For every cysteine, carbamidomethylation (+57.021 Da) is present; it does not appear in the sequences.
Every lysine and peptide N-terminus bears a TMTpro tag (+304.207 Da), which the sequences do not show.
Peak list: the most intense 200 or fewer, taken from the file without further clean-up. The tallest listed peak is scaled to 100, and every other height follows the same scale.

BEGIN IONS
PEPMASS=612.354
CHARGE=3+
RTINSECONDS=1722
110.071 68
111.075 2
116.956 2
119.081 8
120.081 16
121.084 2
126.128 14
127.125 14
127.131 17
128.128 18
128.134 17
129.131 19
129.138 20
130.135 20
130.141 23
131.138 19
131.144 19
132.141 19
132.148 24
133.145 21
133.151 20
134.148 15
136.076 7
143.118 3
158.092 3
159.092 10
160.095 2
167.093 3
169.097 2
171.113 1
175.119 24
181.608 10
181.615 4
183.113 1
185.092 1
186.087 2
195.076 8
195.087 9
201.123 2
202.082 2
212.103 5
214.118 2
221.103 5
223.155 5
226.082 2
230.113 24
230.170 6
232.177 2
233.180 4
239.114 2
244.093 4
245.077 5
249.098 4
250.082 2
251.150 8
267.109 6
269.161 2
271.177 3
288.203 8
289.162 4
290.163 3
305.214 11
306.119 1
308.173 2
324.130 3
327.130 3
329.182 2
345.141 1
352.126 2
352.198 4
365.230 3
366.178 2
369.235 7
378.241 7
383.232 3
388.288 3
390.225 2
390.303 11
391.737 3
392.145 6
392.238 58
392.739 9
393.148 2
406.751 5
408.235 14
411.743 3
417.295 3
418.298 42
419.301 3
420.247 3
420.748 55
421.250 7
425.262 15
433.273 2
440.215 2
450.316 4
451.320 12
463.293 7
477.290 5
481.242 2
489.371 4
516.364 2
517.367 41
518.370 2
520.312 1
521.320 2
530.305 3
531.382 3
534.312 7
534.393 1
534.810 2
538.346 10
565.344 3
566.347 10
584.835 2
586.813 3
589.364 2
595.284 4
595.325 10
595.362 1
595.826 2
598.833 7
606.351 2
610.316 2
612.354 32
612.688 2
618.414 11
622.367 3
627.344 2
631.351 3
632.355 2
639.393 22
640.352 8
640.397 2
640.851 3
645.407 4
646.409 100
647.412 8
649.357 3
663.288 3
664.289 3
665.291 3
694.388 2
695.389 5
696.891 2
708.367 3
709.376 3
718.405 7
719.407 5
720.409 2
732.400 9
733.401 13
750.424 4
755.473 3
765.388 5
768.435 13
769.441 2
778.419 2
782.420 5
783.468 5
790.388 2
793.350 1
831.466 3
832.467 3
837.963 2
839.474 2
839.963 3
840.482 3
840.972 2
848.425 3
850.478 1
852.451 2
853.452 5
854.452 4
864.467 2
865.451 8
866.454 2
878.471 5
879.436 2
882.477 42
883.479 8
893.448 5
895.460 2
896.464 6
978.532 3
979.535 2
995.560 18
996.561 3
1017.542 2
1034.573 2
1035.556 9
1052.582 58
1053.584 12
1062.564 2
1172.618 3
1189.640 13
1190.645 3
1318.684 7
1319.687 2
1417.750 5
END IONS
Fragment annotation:
- y1 +R, 175.119
- y2 +I, 288.203
- y3 +H, 425.262
- y4 +I, 538.346
- y5 +T, 639.393
- y6 +E, 768.435
- y7 +N, 882.477
- y8 +L, 995.560
- y9 +G, 1052.582
- y10 +H, 1189.640
- y10++, 595.325
- y11 +E, 1318.684
- y12 +V, 1417.750
- y12++, 709.376
- b1 +L, 418.298
- b2 +V, 517.367
- b3 +E, 646.409
- b4 +H, 783.468
- b4++, 392.238
- b5 +G, 840.482
- b5++, 420.748
- b6++ +L, 477.290
- b7++ +N, 534.312
- b8++ +E, 598.833
- b9++ +T, 649.357
- y1-NH3, 158.092
- y2-NH3, 271.177
- y3-NH3, 408.235
- y4-NH3, 521.320
- y5-NH3, 622.367
- y6-H2O, 750.424
- y7-H2O, 864.467
- y7-NH3, 865.451
- y8-NH3, 978.532
- y9-H2O, 1034.573
- y9-NH3, 1035.556
- y10-NH3, 1172.618
- y10-NH3++, 586.813
- b4-H2O++, 383.232
- b5-H2O++, 411.743
- b9-H2O++, 640.352
- b10-H2O++, 696.891
- a1, 390.303
- a2, 489.371
- a3, 618.414
- a4, 755.473
- precursor-H2O+++, 606.351
- precursor+++, 612.354
- GL-CO internal, 143.118
- HG-CO internal, 167.093
- GL internal, 171.113
- HG internal, 195.087
- IH-CO internal, 223.155
- NE-H2O internal, 226.082
- EH-CO internal, 239.114
- NE internal, 244.093
- EH-H2O internal, 249.098
- IH internal, 251.150
- EH internal, 267.109
- EHG-H2O internal, 306.119
- HGL internal, 308.173
- EHG internal, 324.130
- NET-H2O internal, 327.130
- NET internal, 345.141
- TIH internal, 352.198
- VEH internal, 366.178
- ETIH internal, 481.242
- immonium H, 110.071
- tag ion, 305.214
- reporter, 126.128
- reporter, 127.125
- reporter, 127.131
- reporter, 128.128
- reporter, 128.134
- reporter, 129.131
- reporter, 129.138
- reporter, 130.135
- reporter, 130.141
- reporter, 131.138
- reporter, 131.144
- reporter, 132.141
- reporter, 132.148
- reporter, 133.145
- reporter, 133.151
- reporter, 134.148
- immonium H M+1, 111.075
- b4++ M+1, 392.739
- b1 M+1, 419.301
- b5++ M+1, 421.250
- b2 M+1, 518.370
- b7++ M+1, 534.810
- y10++ M+1, 595.826
- precursor+++ M+1, 612.688
- y5 M+1, 640.397
- b9-H2O++ M+1, 640.851
- b3 M+1, 647.412
- y6 M+1, 769.441
- y7-NH3 M+1, 866.454
- y7 M+1, 883.479
- y8-NH3 M+1, 979.535
- y8 M+1, 996.561
- y9 M+1, 1053.584
- y10 M+1, 1190.645
- y11 M+1, 1319.687
Interpretation: LVEHGLNETIHIR
Posterior probability: 99%
Elemental formula: C75[13C]7H136N22[15N]2O23
Calculated mass: 1834.0386 Da
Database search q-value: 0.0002
Protein match: Nucleoporin p54 (NUP54, Q7Z3B4)
Organism: Homo sapiens
Measured neutral mass: 1834.040 Da

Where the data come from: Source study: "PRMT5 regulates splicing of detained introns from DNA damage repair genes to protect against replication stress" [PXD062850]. Biological source: Homo sapiens. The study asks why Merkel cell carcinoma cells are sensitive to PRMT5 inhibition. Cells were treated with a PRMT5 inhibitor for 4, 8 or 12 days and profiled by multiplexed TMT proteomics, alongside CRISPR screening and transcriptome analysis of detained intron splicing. Sample conditions: material: Merkel cell carcinoma cells. Peptides were produced with trypsin as the protease. Fragmentation by HCD; spectra measured on Orbitrap Eclipse.